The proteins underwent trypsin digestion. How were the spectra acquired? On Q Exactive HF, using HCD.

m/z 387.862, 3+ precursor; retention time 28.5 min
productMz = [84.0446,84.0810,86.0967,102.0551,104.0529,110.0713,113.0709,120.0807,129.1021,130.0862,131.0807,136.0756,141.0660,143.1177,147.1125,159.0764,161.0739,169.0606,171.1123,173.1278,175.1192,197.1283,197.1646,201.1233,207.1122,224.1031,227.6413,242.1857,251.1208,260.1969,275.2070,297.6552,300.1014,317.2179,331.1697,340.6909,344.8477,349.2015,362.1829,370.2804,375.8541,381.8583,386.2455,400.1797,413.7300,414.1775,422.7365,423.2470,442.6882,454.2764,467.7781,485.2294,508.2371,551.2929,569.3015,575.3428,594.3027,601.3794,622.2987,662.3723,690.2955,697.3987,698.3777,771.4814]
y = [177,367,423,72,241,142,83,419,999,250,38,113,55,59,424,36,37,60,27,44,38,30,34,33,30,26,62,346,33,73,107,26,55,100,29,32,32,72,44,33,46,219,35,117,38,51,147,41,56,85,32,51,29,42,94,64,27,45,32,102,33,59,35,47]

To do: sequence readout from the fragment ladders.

The neutral mass calculated from the precursor m/z 387.862 and charge 3+ is 1160.564 Da.

The y series is read from the C-terminus and starts from water plus a proton (19.018):
y1 147.1125: +128.0947 = K
y2 260.1969: +113.0844 = L/I
y3 317.2179: +57.0210 = G
y4 454.2764: +137.0585 = H
y5 569.3015: +115.0251 = D
y6 697.3987: +128.0972 = K
What is left from the last y ion to MH+: 464.17 = a stretch of undetermined residues

From these steps alone: (464.17 Da)KDHGLK. L = Leu or Ile.

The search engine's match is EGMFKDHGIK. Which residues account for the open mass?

EGMF weighs 464.173, for the gap of 464.17.
Its calculated mass is 1160.565 Da, and the precursor gives 1160.564.

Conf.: 0.99
Labelled peaks:
84.0446: E-H2O immonium
84.0810: K-NH3 immonium
86.0967: L/I immonium
102.0551: a1
104.0529: M immonium
110.0713: H immonium
120.0807: F immonium
129.1021: y1-H2O
130.0862: y1-NH3
143.1177: internal GI-CO
147.1125: y1
159.0764: a2
169.0606: b2-H2O
171.1123: internal GI
227.6413: y4²⁺
242.1857: y2-H2O
260.1969: y2
300.1014: b3-H2O
317.2179: y3
340.6909: y6-NH3²⁺
344.8477: y9³⁺
349.2015: y6²⁺
381.8583: parent-H2O³⁺
413.7300: y7-H2O²⁺
414.1775: b7-H2O²⁺
422.7365: y7²⁺
442.6882: b8-H2O²⁺
454.2764: y4
508.2371: b9²⁺
551.2929: y5-H2O
569.3015: y5
690.2955: b6-H2O
697.3987: y6